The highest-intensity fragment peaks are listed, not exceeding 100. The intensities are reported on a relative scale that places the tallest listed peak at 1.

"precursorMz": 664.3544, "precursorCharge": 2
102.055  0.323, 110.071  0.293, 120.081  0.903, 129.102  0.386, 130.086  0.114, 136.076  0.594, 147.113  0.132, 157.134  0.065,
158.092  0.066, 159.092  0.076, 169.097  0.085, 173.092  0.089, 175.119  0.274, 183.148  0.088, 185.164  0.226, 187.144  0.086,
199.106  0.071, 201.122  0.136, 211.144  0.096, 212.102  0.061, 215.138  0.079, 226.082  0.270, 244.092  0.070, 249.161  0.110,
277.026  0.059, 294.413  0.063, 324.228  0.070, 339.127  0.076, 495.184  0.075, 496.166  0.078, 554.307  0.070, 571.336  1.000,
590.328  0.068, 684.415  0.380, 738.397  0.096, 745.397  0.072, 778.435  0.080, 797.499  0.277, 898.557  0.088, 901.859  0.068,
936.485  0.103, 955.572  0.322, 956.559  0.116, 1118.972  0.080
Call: ENEGTLLPLWR
Est. probability: 99%
Modified residues: none
Error: +0.8 ppm
Matched intensity: 46%
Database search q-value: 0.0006
Protein match: DNAI1 (MEDL_55957, A0A8S3UJ48)
Protein positions: 326-336
Observed mass: 1326.694 Da
Fragment annotation: a1 = 102.055; y1-NH3 = 158.092; imm. W = 159.092; y1 = 175.119; internal LP-CO = 183.148; internal TL-CO = 187.144; internal LP = 211.144; internal TL = 215.138; b2-H2O = 226.082; b2 = 244.092; internal LLP = 324.228; y4-NH3 = 554.307; y4 = 571.336; y5 = 684.415; y6 = 797.499; y7 = 898.557; y8 = 955.572

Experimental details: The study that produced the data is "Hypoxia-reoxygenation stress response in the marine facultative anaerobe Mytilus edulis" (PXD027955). Origin (species): Mytilus edulis. Sample details: material: digestive gland mitochondria; extract: phosphoprotein enrichment; treatment: hypoxia-reoxygenation (10 min anoxia, 15 min reoxygenation). Digestion of the proteins employed trypsin. Instrument for these spectra: Q Exactive.